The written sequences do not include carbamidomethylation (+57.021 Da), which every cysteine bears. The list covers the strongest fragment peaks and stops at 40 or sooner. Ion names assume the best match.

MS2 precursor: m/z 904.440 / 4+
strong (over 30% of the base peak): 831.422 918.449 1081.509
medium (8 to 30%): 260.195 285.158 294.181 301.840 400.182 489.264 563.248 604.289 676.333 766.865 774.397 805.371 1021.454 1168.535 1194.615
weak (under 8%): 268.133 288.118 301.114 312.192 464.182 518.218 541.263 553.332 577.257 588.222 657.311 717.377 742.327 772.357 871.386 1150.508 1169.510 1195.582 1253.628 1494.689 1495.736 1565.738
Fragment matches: 260.20 = y2+ | 489.26 = y4+ | 604.29 = y5+ | 717.38 = y6+ | 774.40 = y7+ | 831.42 = y8+ | 918.45 = y9+ | 1081.51 = y10+ | 541.26 = y10++ | 1194.62 = y11+ | 1494.69 = y14+ | 1565.74 = y15+ | 285.16 = b3+ | 400.18 = b4+ | 563.25 = b5+ | 676.33 = b6+ | 805.37 = b7+ | 1021.45 = b9+ | 1168.54 = b10+ | 268.13 = b3-NH3+ | 1150.51 = b10-H2O+ | 288.12 = SEA internal | 294.18 = PIT-H2O internal | 301.11 = GNE internal | 312.19 = PIT internal | 553.33 = PITAVA internal
Possible sequences: {"NAVDYIETDFPITAVAISEAGNEIYSGGIDNDIK": 0.99}
Modified residues: none; Chemical formula: C159H244N38O58; Theoretical neutral mass: 3613.7312 Da; Intensity explained: 85%; Protein match: Uncharacterized protein (SMACR_07649, A0A8S8ZT73); Residues: 182-215; Taxon: Sordaria macrospora

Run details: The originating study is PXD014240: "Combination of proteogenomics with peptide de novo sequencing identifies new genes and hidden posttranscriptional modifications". The sample material stems from Sordaria macrospora. Conditions of this sample: strain: R19027 (wild type); genotype: wild type; genome: PRJNA391581; material: mycelium; time: 7 days; medium: BMM liquid medium; method: trypsin digestion, pH 8. The digesting enzyme was trypsin.